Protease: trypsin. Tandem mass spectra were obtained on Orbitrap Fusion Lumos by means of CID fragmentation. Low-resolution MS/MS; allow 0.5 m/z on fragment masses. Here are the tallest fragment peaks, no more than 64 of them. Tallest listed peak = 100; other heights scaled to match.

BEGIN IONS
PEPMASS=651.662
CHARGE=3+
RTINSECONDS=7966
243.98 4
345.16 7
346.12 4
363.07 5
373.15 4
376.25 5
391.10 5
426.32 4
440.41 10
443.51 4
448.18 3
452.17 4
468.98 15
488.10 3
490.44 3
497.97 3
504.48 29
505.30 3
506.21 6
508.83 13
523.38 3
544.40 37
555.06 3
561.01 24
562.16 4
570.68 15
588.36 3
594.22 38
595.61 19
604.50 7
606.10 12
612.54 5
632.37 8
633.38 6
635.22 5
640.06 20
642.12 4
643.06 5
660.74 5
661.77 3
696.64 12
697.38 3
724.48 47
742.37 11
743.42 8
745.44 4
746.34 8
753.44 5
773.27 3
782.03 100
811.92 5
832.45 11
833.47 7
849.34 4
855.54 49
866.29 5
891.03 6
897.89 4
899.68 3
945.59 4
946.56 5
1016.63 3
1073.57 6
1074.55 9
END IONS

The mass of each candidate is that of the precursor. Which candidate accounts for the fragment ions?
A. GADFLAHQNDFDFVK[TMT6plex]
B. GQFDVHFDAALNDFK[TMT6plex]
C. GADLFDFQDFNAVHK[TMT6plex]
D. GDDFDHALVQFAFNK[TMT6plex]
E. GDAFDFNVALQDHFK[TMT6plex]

Answer: E, GDAFDFNVALQDHFK[TMT6plex]. How many b and y ions does each candidate match? 6 for A, 11 for B, 6 for C, 6 for D and 16 for E.

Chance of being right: 0.99
Ions assigned:
243.98 → b3
373.15 → b4-H2O
376.25 → y1
391.10 → b4
468.98 → b9(2+)
506.21 → b5
508.83 → y6(2+)
523.38 → y2
544.40 → y7(2+)
570.68 → y12(3+)
594.22 → y8(2+)
635.22 → b6-H2O
724.48 → y10(2+)
782.03 → y11(2+)
855.54 → y12(2+)
866.29 → b8
891.03 → y13(2+)
1016.63 → y6